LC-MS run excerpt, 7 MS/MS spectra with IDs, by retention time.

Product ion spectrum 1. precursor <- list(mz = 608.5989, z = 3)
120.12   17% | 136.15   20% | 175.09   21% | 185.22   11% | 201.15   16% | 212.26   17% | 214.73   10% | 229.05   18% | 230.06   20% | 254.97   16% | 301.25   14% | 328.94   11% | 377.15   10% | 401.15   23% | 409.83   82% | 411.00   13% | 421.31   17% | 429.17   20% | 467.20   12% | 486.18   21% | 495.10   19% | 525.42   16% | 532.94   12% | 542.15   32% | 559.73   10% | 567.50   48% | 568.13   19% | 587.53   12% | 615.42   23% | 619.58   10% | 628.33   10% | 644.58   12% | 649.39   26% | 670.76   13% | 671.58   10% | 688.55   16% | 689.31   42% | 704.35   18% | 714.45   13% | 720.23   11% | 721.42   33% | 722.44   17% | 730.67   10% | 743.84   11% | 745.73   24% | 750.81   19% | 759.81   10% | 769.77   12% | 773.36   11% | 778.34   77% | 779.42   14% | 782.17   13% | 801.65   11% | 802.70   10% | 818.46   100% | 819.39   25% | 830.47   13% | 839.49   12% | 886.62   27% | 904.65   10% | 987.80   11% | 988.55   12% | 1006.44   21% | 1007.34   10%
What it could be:
1) HYQGYELDPNWMDR 99%
Mass error: +0.9 ppm
Explained intensity: 48%
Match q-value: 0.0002
Stretches of unproven order: H1-Y2, N10-W11, M12-D13
Labelled peaks:
120.12   17% = ? | 136.15   20% = immonium Y | 175.09   21% = y(1) | 185.22   11% = ? | 201.15   16% = ? | 212.26   17% = ? | 214.73   10% = ? | 229.05   18% = ? | 230.06   20% = ? | 254.97   16% = ? | 301.25   14% = b(2) | 328.94   11% = ? | 377.15   10% = ? | 401.15   23% = a(3) | 409.83   82% = y(6)++ | 411.00   13% = ? | 421.31   17% = y(3) | 429.17   20% = b(3) | 467.20   12% = y(7)++ | 486.18   21% = b(4) | 495.10   19% = ? | 525.42   16% = ? | 532.94   12% = ? | 542.15   32% = ? | 559.73   10% = ? | 567.50   48% = ? | 568.13   19% = ? | 587.53   12% = ? | 615.42   23% = ? | 619.58   10% = ? | 628.33   10% = ? | 644.58   12% = ? | 649.39   26% = b(5) | 670.76   13% = ? | 671.58   10% = ? | 688.55   16% = ? | 689.31   42% = y(11)-H2O++ | 704.35   18% = y(5)-NH3 | 714.45   13% = ? | 720.23   11% = ? | 721.42   33% = y(5) | 722.44   17% = y(5) isotope | 730.67   10% = ? | 743.84   11% = ? | 745.73   24% = ? | 750.81   19% = ? | 759.81   10% = ? | 769.77   12% = ? | 773.36   11% = ? | 778.34   77% = b(6) | 779.42   14% = b(6) isotope | 782.17   13% = ? | 801.65   11% = ? | 802.70   10% = ? | 818.46   100% = y(6) | 819.39   25% = y(6) isotope | 830.47   13% = ? | 839.49   12% = ? | 886.62   27% = ? | 904.65   10% = ? | 987.80   11% = ? | 988.55   12% = ? | 1006.44   21% = b(8) | 1007.34   10% = b(8) isotope

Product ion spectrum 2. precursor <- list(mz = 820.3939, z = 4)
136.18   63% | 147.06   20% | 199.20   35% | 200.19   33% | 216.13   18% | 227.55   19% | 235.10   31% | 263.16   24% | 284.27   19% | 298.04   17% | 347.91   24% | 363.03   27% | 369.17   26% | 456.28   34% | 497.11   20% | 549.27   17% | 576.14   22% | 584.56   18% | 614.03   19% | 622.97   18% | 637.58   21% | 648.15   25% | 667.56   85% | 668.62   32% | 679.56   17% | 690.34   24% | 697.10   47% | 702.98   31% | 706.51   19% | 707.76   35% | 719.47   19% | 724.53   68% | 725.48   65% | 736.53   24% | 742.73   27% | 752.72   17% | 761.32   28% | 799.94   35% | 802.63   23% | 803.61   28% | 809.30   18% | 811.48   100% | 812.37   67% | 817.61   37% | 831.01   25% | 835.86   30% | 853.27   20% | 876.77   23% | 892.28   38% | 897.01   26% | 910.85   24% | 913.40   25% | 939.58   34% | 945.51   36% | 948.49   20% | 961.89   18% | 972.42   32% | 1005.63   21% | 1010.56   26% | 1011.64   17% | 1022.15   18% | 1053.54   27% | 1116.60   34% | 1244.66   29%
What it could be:
1) VYGQQQVMAHQMSISMAQSYAQSGPNPALR 90%
Mass error: +1.0 ppm
Explained intensity: 38%
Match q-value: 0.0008
Stretches of unproven order: V1-Y2, G3-V7, M8-A9, H10-M16, A17-S19, P25-N26, P27-R30
Labelled peaks:
136.18   63% = immonium Y | 147.06   20% = ? | 199.20   35% = ? | 200.19   33% = ? | 216.13   18% = ? | 227.55   19% = ? | 235.10   31% = a(2) | 263.16   24% = b(2) | 284.27   19% = ? | 298.04   17% = ? | 347.91   24% = ? | 363.03   27% = y(7)++ | 369.17   26% = ? | 456.28   34% = y(4) | 497.11   20% = ? | 549.27   17% = ? | 576.14   22% = ? | 584.56   18% = ? | 614.03   19% = ? | 622.97   18% = ? | 637.58   21% = ? | 648.15   25% = ? | 667.56   85% = y(6) | 668.62   32% = y(6) isotope | 679.56   17% = ? | 690.34   24% = ? | 697.10   47% = ? | 702.98   31% = ? | 706.51   19% = y(7)-H2O | 707.76   35% = ? | 719.47   19% = ? | 724.53   68% = y(7) | 725.48   65% = ? | 736.53   24% = ? | 742.73   27% = ? | 752.72   17% = ? | 761.32   28% = ? | 799.94   35% = ? | 802.63   23% = ? | 803.61   28% = b(7) | 809.30   18% = ? | 811.48   100% = y(8) | 812.37   67% = y(8) isotope | 817.61   37% = ? | 831.01   25% = ? | 835.86   30% = ? | 853.27   20% = ? | 876.77   23% = ? | 892.28   38% = ? | 897.01   26% = ? | 910.85   24% = b(16)++ | 913.40   25% = ? | 939.58   34% = y(9) | 945.51   36% = ? | 948.49   20% = ? | 961.89   18% = ? | 972.42   32% = ? | 1005.63   21% = b(9) | 1010.56   26% = y(10) | 1011.64   17% = y(10) isotope | 1022.15   18% = ? | 1053.54   27% = b(19)++ | 1116.60   34% = ? | 1244.66   29% = ?

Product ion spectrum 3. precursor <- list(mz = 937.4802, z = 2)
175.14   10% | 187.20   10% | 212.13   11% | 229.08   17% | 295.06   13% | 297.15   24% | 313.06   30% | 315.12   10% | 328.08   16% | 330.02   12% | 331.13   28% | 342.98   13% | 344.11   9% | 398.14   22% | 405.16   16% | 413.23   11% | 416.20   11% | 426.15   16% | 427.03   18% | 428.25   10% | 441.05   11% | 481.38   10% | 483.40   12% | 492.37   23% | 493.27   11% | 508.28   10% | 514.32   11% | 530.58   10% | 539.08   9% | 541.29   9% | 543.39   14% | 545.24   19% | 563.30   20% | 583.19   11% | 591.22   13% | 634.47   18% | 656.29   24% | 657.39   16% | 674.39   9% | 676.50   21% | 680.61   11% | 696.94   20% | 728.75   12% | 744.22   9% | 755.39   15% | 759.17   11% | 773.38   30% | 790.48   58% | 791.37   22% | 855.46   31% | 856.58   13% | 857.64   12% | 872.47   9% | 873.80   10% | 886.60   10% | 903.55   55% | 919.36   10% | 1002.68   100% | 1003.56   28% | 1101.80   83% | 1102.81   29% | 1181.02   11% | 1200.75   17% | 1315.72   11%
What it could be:
1) ESNLDDVVVINLASTER 99%
Mass error: +1.6 ppm
Explained intensity: 58%
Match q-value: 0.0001
Stretches of unproven order: E1-N3, L4-D5, T15-E16
Labelled peaks:
175.14   10% = y(1) | 187.20   10% = ? | 212.13   11% = ? | 229.08   17% = ? | 295.06   13% = ? | 297.15   24% = ? | 313.06   30% = b(3)-H2O | 315.12   10% = ? | 328.08   16% = ? | 330.02   12% = ? | 331.13   28% = b(3) | 342.98   13% = ? | 344.11   9% = ? | 398.14   22% = ? | 405.16   16% = y(3) | 413.23   11% = ? | 416.20   11% = a(4) | 426.15   16% = ? | 427.03   18% = ? | 428.25   10% = ? | 441.05   11% = ? | 481.38   10% = ? | 483.40   12% = ? | 492.37   23% = y(4) | 493.27   11% = ? | 508.28   10% = ? | 514.32   11% = ? | 530.58   10% = ? | 539.08   9% = ? | 541.29   9% = b(5)-H2O | 543.39   14% = ? | 545.24   19% = ? | 563.30   20% = y(5) | 583.19   11% = ? | 591.22   13% = ? | 634.47   18% = ? | 656.29   24% = b(6)-H2O | 657.39   16% = ? | 674.39   9% = b(6) | 676.50   21% = y(6) | 680.61   11% = ? | 696.94   20% = ? | 728.75   12% = ? | 744.22   9% = ? | 755.39   15% = b(7)-H2O | 759.17   11% = ? | 773.38   30% = b(7) | 790.48   58% = y(7) | 791.37   22% = y(7) isotope | 855.46   31% = b(8)-NH3 | 856.58   13% = b(8)-NH3 isotope | 857.64   12% = ? | 872.47   9% = b(8) | 873.80   10% = ? | 886.60   10% = ? | 903.55   55% = y(8) | 919.36   10% = ? | 1002.68   100% = y(9) | 1003.56   28% = y(9) isotope | 1101.80   83% = y(10) | 1102.81   29% = y(10) isotope | 1181.02   11% = ? | 1200.75   17% = y(11) | 1315.72   11% = y(12)

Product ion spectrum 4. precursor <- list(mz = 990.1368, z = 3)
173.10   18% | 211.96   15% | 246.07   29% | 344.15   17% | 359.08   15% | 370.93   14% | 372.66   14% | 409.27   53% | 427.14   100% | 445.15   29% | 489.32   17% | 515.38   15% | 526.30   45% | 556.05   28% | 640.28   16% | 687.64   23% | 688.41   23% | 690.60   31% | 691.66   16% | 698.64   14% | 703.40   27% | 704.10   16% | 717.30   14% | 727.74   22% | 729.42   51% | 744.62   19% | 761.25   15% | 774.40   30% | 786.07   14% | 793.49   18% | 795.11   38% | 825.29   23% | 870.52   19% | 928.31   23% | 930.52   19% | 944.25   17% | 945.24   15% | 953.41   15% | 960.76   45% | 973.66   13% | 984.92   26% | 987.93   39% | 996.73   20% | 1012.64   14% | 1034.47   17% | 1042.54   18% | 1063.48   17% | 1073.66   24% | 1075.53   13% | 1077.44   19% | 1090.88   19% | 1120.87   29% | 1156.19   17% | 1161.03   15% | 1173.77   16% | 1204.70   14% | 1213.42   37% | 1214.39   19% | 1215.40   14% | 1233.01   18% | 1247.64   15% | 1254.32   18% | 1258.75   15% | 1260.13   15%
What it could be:
1) [Gln->pyro-Glu]-QMTTVNAPNVHALAIDGNFDDC[Carbamidomethyl]QNIVK 90%
Mass error: +1.0 ppm
Explained intensity: 30%
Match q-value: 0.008
Stretches of unproven order: M2-T3, P8-A12, L13-D21, C22-N24, V26-K27
Labelled peaks:
173.10   18% = ? | 211.96   15% = ? | 246.07   29% = y(2) | 344.15   17% = b(3) | 359.08   15% = y(3) | 370.93   14% = ? | 372.66   14% = ? | 409.27   53% = ? | 427.14   100% = b(4)-H2O | 445.15   29% = b(4) | 489.32   17% = ? | 515.38   15% = ? | 526.30   45% = b(5)-H2O | 556.05   28% = ? | 640.28   16% = b(6)-H2O | 687.64   23% = ? | 688.41   23% = ? | 690.60   31% = ? | 691.66   16% = ? | 698.64   14% = ? | 703.40   27% = ? | 704.10   16% = ? | 717.30   14% = ? | 727.74   22% = ? | 729.42   51% = b(7) | 744.62   19% = ? | 761.25   15% = y(6) | 774.40   30% = ? | 786.07   14% = ? | 793.49   18% = ? | 795.11   38% = ? | 825.29   23% = ? | 870.52   19% = ? | 928.31   23% = ? | 930.52   19% = ? | 944.25   17% = ? | 945.24   15% = ? | 953.41   15% = y(26)+++ | 960.76   45% = ? | 973.66   13% = ? | 984.92   26% = ? | 987.93   39% = ? | 996.73   20% = ? | 1012.64   14% = ? | 1034.47   17% = ? | 1042.54   18% = ? | 1063.48   17% = ? | 1073.66   24% = ? | 1075.53   13% = ? | 1077.44   19% = ? | 1090.88   19% = ? | 1120.87   29% = y(20)++ | 1156.19   17% = y(21)++ | 1161.03   15% = ? | 1173.77   16% = ? | 1204.70   14% = ? | 1213.42   37% = y(22)++ | 1214.39   19% = ? | 1215.40   14% = ? | 1233.01   18% = ? | 1247.64   15% = b(12) | 1254.32   18% = ? | 1258.75   15% = ? | 1260.13   15% = ?

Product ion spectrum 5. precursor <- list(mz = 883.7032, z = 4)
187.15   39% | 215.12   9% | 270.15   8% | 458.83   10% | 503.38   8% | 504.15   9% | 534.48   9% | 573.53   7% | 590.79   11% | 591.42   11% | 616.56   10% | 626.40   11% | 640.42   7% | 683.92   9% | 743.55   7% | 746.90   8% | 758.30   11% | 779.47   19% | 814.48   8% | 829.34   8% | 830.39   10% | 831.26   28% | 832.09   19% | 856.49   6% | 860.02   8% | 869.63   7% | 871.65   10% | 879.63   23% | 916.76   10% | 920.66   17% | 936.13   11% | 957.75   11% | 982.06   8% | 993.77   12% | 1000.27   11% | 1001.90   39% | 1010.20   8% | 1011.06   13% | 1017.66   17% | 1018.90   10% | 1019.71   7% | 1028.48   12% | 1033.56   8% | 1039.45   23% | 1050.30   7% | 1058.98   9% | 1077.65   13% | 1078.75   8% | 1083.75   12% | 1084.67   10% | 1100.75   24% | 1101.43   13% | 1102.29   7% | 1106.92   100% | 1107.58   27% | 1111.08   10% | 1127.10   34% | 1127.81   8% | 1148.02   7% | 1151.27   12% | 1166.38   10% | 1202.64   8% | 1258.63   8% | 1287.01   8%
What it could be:
1) TISDLDEHRLVSFGGNEPSYLLATHYLASIGR 99%
Mass error: +1.2 ppm
Explained intensity: 48%
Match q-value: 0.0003
Stretches of unproven order: T1-I2, D4-L5, D6-R9, P18-L21, L22-A23, A28-R32
Labelled peaks:
187.15   39% = a(2) | 215.12   9% = b(2) | 270.15   8% = ? | 458.83   10% = y(8)++ | 503.38   8% = y(5) | 504.15   9% = ? | 534.48   9% = b(9)++ | 573.53   7% = ? | 590.79   11% = b(10)++ | 591.42   11% = ? | 616.56   10% = y(6) | 626.40   11% = ? | 640.42   7% = b(11)++ | 683.92   9% = b(12)++ | 743.55   7% = ? | 746.90   8% = ? | 758.30   11% = ? | 779.47   19% = y(7) | 814.48   8% = b(15)++ | 829.34   8% = ? | 830.39   10% = ? | 831.26   28% = ? | 832.09   19% = ? | 856.49   6% = ? | 860.02   8% = ? | 869.63   7% = ? | 871.65   10% = b(16)++ | 879.63   23% = ? | 916.76   10% = ? | 920.66   17% = ? | 936.13   11% = b(17)++ | 957.75   11% = ? | 982.06   8% = ? | 993.77   12% = ? | 1000.27   11% = ? | 1001.90   39% = y(27)+++ | 1010.20   8% = y(19)++ | 1011.06   13% = ? | 1017.66   17% = y(9) | 1018.90   10% = ? | 1019.71   7% = ? | 1028.48   12% = b(19)++ or b(28)-H2O+++ | 1033.56   8% = ? | 1039.45   23% = y(28)+++ or a(9) | 1050.30   7% = ? | 1058.98   9% = ? | 1077.65   13% = y(29)+++ | 1078.75   8% = ? | 1083.75   12% = y(20)++ | 1084.67   10% = ? | 1100.75   24% = ? | 1101.43   13% = ? | 1102.29   7% = ? | 1106.92   100% = y(30)+++ | 1107.58   27% = ? | 1111.08   10% = ? | 1127.10   34% = y(21)++ | 1127.81   8% = ? | 1148.02   7% = ? | 1151.27   12% = ? | 1166.38   10% = b(21)++ | 1202.64   8% = ? | 1258.63   8% = ? | 1287.01   8% = ?

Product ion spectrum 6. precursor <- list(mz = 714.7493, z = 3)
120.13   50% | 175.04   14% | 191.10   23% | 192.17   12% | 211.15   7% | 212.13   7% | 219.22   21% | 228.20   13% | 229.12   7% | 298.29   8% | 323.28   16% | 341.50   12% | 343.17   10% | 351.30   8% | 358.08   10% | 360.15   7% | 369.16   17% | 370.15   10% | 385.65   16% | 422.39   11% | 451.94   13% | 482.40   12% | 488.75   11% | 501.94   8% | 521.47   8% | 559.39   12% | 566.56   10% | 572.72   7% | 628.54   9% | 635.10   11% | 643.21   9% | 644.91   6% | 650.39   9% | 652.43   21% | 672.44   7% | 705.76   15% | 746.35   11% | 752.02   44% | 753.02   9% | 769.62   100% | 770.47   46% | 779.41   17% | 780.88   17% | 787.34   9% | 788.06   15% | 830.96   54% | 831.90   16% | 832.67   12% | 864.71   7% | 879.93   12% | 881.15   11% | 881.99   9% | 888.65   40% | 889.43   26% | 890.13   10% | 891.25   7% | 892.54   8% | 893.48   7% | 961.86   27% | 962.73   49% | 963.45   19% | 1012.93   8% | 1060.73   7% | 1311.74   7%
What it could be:
1) ILAAIPGPVAVEEIPIAQGAGR 99%
Mass error: +2.4 ppm
Explained intensity: 31%
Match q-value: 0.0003
Stretches of unproven order: I1-A3, P6-P8, V9-V11, E13-I14, A17-Q18, G19-G21
Labelled peaks:
120.13   50% = ? | 175.04   14% = y(1) | 191.10   23% = ? | 192.17   12% = ? | 211.15   7% = ? | 212.13   7% = ? | 219.22   21% = ? | 228.20   13% = ? | 229.12   7% = ? | 298.29   8% = b(3) | 323.28   16% = ? | 341.50   12% = ? | 343.17   10% = y(4)-NH3 | 351.30   8% = b(4)-H2O | 358.08   10% = ? | 360.15   7% = y(4) | 369.16   17% = b(4) | 370.15   10% = ? | 385.65   16% = ? | 422.39   11% = ? | 451.94   13% = ? | 482.40   12% = b(5) | 488.75   11% = ? | 501.94   8% = b(11)++ | 521.47   8% = ? | 559.39   12% = y(6) | 566.56   10% = b(12)++ | 572.72   7% = ? | 628.54   9% = ? | 635.10   11% = ? | 643.21   9% = ? | 644.91   6% = ? | 650.39   9% = ? | 652.43   21% = ? | 672.44   7% = y(7) | 705.76   15% = y(14)++ | 746.35   11% = ? | 752.02   44% = ? | 753.02   9% = ? | 769.62   100% = y(8) | 770.47   46% = y(8) isotope | 779.41   17% = ? | 780.88   17% = ? | 787.34   9% = ? | 788.06   15% = ? | 830.96   54% = y(17)++ | 831.90   16% = ? | 832.67   12% = ? | 864.71   7% = ? | 879.93   12% = ? | 881.15   11% = ? | 881.99   9% = ? | 888.65   40% = ? | 889.43   26% = ? | 890.13   10% = ? | 891.25   7% = ? | 892.54   8% = ? | 893.48   7% = ? | 961.86   27% = ? | 962.73   49% = ? | 963.45   19% = ? | 1012.93   8% = ? | 1060.73   7% = ? | 1311.74   7% = ?

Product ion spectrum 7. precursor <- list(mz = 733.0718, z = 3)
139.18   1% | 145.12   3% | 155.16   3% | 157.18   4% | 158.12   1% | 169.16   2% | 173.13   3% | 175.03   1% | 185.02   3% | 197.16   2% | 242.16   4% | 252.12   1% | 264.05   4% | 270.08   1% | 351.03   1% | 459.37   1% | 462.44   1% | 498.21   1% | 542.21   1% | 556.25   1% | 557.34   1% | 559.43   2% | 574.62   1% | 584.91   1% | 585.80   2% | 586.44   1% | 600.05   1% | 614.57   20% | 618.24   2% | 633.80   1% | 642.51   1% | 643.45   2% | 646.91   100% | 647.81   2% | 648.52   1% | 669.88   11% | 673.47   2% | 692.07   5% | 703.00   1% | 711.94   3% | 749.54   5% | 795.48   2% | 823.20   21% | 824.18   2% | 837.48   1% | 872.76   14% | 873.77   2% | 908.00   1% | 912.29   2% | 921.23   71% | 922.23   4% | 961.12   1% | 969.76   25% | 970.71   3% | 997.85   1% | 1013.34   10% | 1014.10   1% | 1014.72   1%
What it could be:
1) ATSPPVFDVLAVLGRDEALAR 99%
Mass error: +1.5 ppm
Explained intensity: 81%
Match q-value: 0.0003
Stretches of unproven order: A1-T2, V9-D16, E17-R21
Labelled peaks:
139.18   1% = ? | 145.12   3% = a(2) | 155.16   3% = b(2)-H2O | 157.18   4% = y(1)-H2O | 158.12   1% = ? | 169.16   2% = ? | 173.13   3% = b(2) | 175.03   1% = ? | 185.02   3% = ? | 197.16   2% = ? | 242.16   4% = b(3)-H2O | 252.12   1% = ? | 264.05   4% = ? | 270.08   1% = ? | 351.03   1% = ? | 459.37   1% = ? | 462.44   1% = ? | 498.21   1% = ? | 542.21   1% = ? | 556.25   1% = ? | 557.34   1% = ? | 559.43   2% = y(5) | 574.62   1% = ? | 584.91   1% = ? | 585.80   2% = ? | 586.44   1% = ? | 600.05   1% = ? | 614.57   20% = y(17)+++ | 618.24   2% = ? | 633.80   1% = ? | 642.51   1% = ? | 643.45   2% = ? | 646.91   100% = y(18)+++ or b(13)-H2O++ | 647.81   2% = ? | 648.52   1% = ? | 669.88   11% = y(19)-H2O+++ | 673.47   2% = ? | 692.07   5% = y(13)++ | 703.00   1% = ? | 711.94   3% = ? | 749.54   5% = y(14)++ | 795.48   2% = ? | 823.20   21% = y(15)++ | 824.18   2% = ? | 837.48   1% = ? | 872.76   14% = y(16)++ | 873.77   2% = ? | 908.00   1% = ? | 912.29   2% = ? | 921.23   71% = y(17)++ | 922.23   4% = ? | 961.12   1% = ? | 969.76   25% = y(18)++ | 970.71   3% = ? | 997.85   1% = ? | 1013.34   10% = y(19)++ | 1014.10   1% = ? | 1014.72   1% = ?

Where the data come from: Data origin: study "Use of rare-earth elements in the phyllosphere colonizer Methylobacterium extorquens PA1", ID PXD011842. organism=Methylorubrum extorquens PA1. Conditions of this sample: strain: PA1; material: bacterial cells. Protease used: trypsin. Precursors were fragmented using HCD; instrument: Orbitrap Fusion. Low-resolution MS/MS; allow 0.5 m/z on fragment masses.